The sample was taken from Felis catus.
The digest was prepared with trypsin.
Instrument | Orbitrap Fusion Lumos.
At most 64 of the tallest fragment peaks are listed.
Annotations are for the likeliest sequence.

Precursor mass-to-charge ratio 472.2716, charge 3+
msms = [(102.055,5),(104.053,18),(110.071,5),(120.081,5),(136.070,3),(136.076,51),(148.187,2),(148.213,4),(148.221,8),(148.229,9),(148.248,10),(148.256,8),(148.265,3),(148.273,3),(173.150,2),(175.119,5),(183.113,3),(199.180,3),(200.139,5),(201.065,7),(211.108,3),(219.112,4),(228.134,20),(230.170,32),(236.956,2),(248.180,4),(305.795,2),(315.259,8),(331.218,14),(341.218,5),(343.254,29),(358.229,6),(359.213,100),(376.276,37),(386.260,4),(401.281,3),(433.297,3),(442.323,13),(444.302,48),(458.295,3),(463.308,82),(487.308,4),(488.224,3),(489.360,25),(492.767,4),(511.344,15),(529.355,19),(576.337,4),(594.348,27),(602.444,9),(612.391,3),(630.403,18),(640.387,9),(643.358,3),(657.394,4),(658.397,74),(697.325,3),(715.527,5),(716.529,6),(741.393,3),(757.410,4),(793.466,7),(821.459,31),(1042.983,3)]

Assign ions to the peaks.
y1 (376.276), y2 (463.308), y3 (594.348), y4 (757.410), b1 (343.254), b2 (442.323), b3 (529.355), b4 (658.397), b5 (821.459), y3-H2O (576.337), b3-H2O (511.344), b4-H2O (640.387), a1 (315.259), a4 (630.403), a5 (793.466), Imm-E (102.055), Imm-M (104.053), Imm-Y (136.076), cleaved tag (230.170)

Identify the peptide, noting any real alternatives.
{"[TMT6plex]-LVSEYMSK[TMT6plex]": 0.99}